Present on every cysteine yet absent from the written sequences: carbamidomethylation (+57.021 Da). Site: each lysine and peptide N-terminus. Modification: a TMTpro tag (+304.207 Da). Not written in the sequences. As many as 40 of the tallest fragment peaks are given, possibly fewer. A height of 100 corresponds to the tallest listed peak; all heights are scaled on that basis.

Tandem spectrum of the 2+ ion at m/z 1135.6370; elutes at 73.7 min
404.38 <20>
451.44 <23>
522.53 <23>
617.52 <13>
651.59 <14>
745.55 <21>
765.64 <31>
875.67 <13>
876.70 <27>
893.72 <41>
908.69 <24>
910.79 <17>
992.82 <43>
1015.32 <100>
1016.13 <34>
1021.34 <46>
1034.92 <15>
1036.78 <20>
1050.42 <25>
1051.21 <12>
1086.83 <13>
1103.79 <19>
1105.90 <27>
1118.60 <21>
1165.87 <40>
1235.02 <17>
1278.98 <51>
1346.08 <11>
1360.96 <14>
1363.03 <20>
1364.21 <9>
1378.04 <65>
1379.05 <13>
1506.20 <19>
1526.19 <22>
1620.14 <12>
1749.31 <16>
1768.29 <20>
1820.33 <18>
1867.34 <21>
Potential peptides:
  VVNQYQELVQNEAK | near certain
PTMs: only the fixed ones | Calculated monoisotopic mass: 2269.2563 Da | Mass error: +1.4 ppm | Share of listed intensity explained: 70% | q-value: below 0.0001 | Protein match: Transcription factor SPT20 homolog (SUPT20H, Q8NEM7) | Protein positions: 405-418 | Species: Homo sapiens | Precursor neutral mass: 2269.259 Da | Order taken from the database: none
What each peak is:
451.44  y1
522.53  y2
651.59  y3
765.64  y4
893.72  y5
992.82  y6
1105.90  y7
1235.02  y8
1363.03  y9
1526.19  y10
1768.29  y12
1867.34  y13
404.38  b1
617.52  b3
745.55  b4
908.69  b5
1036.78  b6
1165.87  b7
1278.98  b8
1378.04  b9
1506.20  b10
1620.14  b11
1749.31  b12
1820.33  b13
876.70  y5-NH3
1346.08  y9-NH3
1360.96  b9-NH3
875.67  y5-H2O or y12-H2O++
1364.21  y9 M+1
1379.05  b9 M+1

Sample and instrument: The sample comes from Homo sapiens. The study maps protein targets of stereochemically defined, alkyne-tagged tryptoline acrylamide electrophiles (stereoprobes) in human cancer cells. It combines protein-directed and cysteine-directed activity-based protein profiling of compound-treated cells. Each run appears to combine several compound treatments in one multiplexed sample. Sample conditions: strain: Ramos; material: cells. Digestion protease: trypsin. These are CID spectra. Fragment tolerance: 0.5 m/z.